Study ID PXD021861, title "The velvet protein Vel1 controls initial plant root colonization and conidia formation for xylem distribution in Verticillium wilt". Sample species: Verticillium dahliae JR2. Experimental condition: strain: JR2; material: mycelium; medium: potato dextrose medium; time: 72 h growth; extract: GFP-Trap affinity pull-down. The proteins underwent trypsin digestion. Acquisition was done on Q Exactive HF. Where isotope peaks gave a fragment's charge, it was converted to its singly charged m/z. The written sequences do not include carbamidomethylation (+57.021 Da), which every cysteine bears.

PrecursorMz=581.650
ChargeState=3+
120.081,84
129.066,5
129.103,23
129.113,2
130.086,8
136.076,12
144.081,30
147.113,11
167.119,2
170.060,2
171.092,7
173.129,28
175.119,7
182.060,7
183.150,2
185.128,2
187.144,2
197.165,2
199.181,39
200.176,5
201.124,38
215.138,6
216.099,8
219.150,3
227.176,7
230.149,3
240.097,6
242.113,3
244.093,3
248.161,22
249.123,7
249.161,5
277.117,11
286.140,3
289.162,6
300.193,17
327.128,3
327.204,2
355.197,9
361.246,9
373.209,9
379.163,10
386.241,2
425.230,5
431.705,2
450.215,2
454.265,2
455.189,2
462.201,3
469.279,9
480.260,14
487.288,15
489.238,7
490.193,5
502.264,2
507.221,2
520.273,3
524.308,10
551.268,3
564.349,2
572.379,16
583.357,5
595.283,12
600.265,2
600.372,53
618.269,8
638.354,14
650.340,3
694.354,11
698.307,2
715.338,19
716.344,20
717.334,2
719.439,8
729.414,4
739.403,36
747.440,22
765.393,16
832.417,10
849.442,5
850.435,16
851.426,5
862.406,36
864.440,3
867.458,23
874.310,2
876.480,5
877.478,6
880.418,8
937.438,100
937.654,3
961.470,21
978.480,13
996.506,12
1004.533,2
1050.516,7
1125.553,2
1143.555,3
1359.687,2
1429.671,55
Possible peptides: {"KVTGTLFEQTNYITK": "99%"}
Monoisotopic mass: 1741.9251 Da; Source protein: NADH-ubiquinone oxidoreductase 12 kDa subunit (BJF96_g4807, A0A2J8FGV9); Residues: 86-100; Measured neutral mass: 1741.928 Da
Fragment ions: 120.081 = Imm-F | 129.103 = y1-H2O | 130.086 = y1-NH3 | 136.076 = Imm-Y | 147.113 = y1 | 200.176 = a2 | 230.149 = y2-H2O | 248.161 = y2 | 361.246 = y3 | 373.209 = int TGTL | 379.163 = int TNY | 386.241 = b4 | 425.230 = y7-H2O++ | 469.279 = b5-H2O | 487.288 = b5 | 507.221 = int QTNY | 524.308 = y4 | 572.379 = a6 | 600.372 = b6 | 638.354 = y5 | 739.403 = y6 | 747.440 = b7 | 849.442 = y7-H2O | 850.435 = y7-NH3 | 867.458 = y7 | 876.480 = b8 | 877.478 = b8 13C | 978.480 = y8-H2O | 996.506 = y8 | 1004.533 = b9 | 1125.553 = y9-H2O